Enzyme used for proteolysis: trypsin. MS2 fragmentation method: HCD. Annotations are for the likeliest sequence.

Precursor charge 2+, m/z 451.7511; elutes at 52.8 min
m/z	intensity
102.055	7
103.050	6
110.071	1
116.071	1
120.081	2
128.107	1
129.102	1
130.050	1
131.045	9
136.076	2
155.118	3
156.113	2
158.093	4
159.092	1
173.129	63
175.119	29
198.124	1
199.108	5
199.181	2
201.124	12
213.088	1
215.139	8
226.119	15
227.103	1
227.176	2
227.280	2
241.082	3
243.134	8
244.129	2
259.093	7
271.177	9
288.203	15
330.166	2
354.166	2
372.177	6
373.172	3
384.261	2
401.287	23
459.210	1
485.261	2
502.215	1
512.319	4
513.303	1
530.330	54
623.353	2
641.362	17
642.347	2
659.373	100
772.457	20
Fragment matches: 659.373: y5 | 530.330: y4 | 175.119: y1 | 401.287: y3 | 772.457: y6 | 641.362: y5-H2O | 288.203: y2 | 226.119: b2-H2O | 271.177: y2-NH3 | 131.045: b1 | 243.134: int LE | 215.139: int LE-CO | 102.055: Imm-E | 259.093: int EE | 372.177: int LEE | 103.050: a1 | 512.319: y4-H2O | 158.093: y1-NH3 | 241.082: int EE-H2O | 373.172: b3 | 354.166: int LEE-H2O | 384.261: y3-NH3 | 199.181: int II-CO | 244.129: b2 | 485.261: int LEEI | 227.176: int II | 642.347: y5-NH3 | 513.303: y4-NH3 | 502.215: b4
Interpretation: (+43.01)-SLEEIIR - 0.90
Molecular formula: C38H67N11O14
Monoisotopic mass: 901.4869 Da
Precursor error: +0.8 ppm
Explained intensity: 77%
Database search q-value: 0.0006
Measured neutral mass: 901.488 Da
Order not shown by the fragments: none